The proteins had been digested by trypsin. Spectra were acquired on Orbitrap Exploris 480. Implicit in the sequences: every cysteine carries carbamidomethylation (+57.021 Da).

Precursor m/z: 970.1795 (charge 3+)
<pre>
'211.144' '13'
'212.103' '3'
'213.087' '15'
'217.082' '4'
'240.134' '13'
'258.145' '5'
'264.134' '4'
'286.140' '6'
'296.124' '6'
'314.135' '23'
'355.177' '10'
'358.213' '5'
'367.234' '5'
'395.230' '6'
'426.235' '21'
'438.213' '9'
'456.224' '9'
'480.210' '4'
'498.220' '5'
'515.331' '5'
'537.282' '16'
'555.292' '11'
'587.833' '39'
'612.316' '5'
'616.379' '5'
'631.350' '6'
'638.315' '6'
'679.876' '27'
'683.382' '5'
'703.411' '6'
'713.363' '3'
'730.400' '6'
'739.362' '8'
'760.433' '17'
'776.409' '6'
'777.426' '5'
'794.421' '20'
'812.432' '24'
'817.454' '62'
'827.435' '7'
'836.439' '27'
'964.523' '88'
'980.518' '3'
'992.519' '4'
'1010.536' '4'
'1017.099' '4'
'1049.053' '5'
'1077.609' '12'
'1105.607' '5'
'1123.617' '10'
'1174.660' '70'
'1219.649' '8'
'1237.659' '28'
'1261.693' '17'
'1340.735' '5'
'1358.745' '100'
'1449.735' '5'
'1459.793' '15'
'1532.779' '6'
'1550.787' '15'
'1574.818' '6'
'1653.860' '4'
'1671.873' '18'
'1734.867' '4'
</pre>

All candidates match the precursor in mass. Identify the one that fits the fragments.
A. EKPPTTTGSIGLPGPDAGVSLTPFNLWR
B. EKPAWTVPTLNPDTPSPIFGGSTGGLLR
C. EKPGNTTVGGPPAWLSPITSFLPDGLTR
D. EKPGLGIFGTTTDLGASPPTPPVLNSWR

Option B. Matched ions (b and y): 2 for A, 30 for B, 3 for C and 1 for D.

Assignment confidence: very strong
Fragment ions: 1358.745 is y14, 964.523 is y10, 1174.660 is y12, 817.454 is y9, 587.833 is y12++, 1237.659 is b11, 679.876 is y14++, 836.439 is y17++, 812.432 is b7, 314.135 is int PDT, 426.235 is b4, 794.421 is b7-H2O, 1671.873 is y17, 760.433 is y8, 1261.693 is y13, 1550.787 is b14, 213.087 is int PD, 1459.793 is y15, 211.144 is int PI, 240.134 is b2-H2O, 1077.609 is y11, 555.292 is int PAWTV, 1123.617 is b10, 355.177 is int PAW, 456.224 is int PAWT, 1219.649 is b11-H2O, 827.435 is y17-H2O++, 395.230 is int PSPI, 730.400 is y15++, 296.124 is int PDT-H2O, 638.315 is int PTLNPD, 286.140 is int TPS, 703.411 is y7, 1574.818 is y16, 1532.779 is b14-H2O, 631.350 is y13++, 616.379 is y6, 612.316 is b5, 258.145 is b2, 1105.607 is b10-H2O, 515.331 is y5, 358.213 is int PIF, 1340.735 is y14-H2O, 1449.735 is b13, 1049.053 is y21++, 498.220 is int PDTPS, 1734.867 is b16, 217.082 is int DT, 1010.536 is b9, 992.519 is b9-H2O, 1653.860 is y17-H2O, 713.363 is b6, 212.103 is int NP